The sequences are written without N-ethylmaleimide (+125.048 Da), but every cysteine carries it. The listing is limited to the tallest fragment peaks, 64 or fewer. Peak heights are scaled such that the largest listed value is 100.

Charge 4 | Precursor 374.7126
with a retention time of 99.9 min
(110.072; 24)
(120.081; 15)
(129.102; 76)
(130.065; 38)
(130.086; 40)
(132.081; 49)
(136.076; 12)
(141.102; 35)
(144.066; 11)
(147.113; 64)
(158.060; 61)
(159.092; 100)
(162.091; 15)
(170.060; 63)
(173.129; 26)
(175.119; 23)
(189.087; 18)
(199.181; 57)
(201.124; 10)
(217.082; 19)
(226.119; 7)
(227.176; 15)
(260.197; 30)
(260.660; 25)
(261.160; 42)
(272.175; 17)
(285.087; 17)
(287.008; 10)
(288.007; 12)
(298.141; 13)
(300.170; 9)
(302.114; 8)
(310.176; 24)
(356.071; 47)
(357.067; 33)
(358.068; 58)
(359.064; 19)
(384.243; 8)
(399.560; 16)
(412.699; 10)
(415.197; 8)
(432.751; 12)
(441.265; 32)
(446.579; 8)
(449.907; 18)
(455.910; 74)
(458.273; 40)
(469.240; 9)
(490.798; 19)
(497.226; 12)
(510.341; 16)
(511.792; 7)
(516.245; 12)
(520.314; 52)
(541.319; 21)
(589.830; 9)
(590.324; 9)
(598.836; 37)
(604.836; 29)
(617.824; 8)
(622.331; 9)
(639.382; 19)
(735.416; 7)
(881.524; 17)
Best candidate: IWDTVNKEHLLK
Probability: 99%
Next best: none close
Modified residues: none
Molecular formula: C69H110N18O19
Error: +1.2 ppm
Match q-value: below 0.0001
Measured neutral mass: 1494.821 Da
Ion assignments:
(110.072; 24) "H immonium"
(120.081; 15) "unassigned"
(129.102; 76) "y1-H2O+"
(130.065; 38) "unassigned"
(130.086; 40) "y1-NH3+"
(132.081; 49) "unassigned"
(136.076; 12) "unassigned"
(141.102; 35) "unassigned"
(144.066; 11) "unassigned"
(147.113; 64) "y1+"
(158.060; 61) "unassigned"
(159.092; 100) "W immonium"
(162.091; 15) "unassigned"
(170.060; 63) "unassigned"
(173.129; 26) "unassigned"
(175.119; 23) "unassigned"
(189.087; 18) "unassigned"
(199.181; 57) "unassigned"
(201.124; 10) "unassigned"
(217.082; 19) "unassigned"
(226.119; 7) "unassigned"
(227.176; 15) "unassigned"
(260.197; 30) "y2+"
(260.660; 25) "unassigned"
(261.160; 42) "unassigned"
(272.175; 17) "a2+"
(285.087; 17) "unassigned"
(287.008; 10) "unassigned"
(288.007; 12) "unassigned"
(298.141; 13) "unassigned"
(300.170; 9) "b2+"
(302.114; 8) "unassigned"
(310.176; 24) "unassigned"
(356.071; 47) "unassigned"
(357.067; 33) "unassigned"
(358.068; 58) "unassigned"
(359.064; 19) "unassigned"
(384.243; 8) "y6++"
(399.560; 16) "y10+++"
(412.699; 10) "unassigned"
(415.197; 8) "b3+"
(432.751; 12) "y7-NH3++"
(441.265; 32) "y7++"
(446.579; 8) "unassigned"
(449.907; 18) "unassigned"
(455.910; 74) "unassigned"
(458.273; 40) "unassigned"
(469.240; 9) "unassigned"
(490.798; 19) "y8++"
(497.226; 12) "unassigned"
(510.341; 16) "y4+"
(511.792; 7) "unassigned"
(516.245; 12) "b4+"
(520.314; 52) "unassigned"
(541.319; 21) "y9++"
(589.830; 9) "y10-H2O++"
(590.324; 9) "y10-NH3++"
(598.836; 37) "y10++"
(604.836; 29) "unassigned"
(617.824; 8) "unassigned"
(622.331; 9) "unassigned"
(639.382; 19) "y5+"
(735.416; 7) "unassigned"
(881.524; 17) "y7+"

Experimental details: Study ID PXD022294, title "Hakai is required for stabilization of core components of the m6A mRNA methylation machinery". The specimen is from Drosophila melanogaster. The sample: strain: S2R+; material: cells; genotype: control knockdown (lacZ dsRNA). The proteins underwent trypsin digestion. Fragment spectra were generated by HCD and measured on Q Exactive Plus.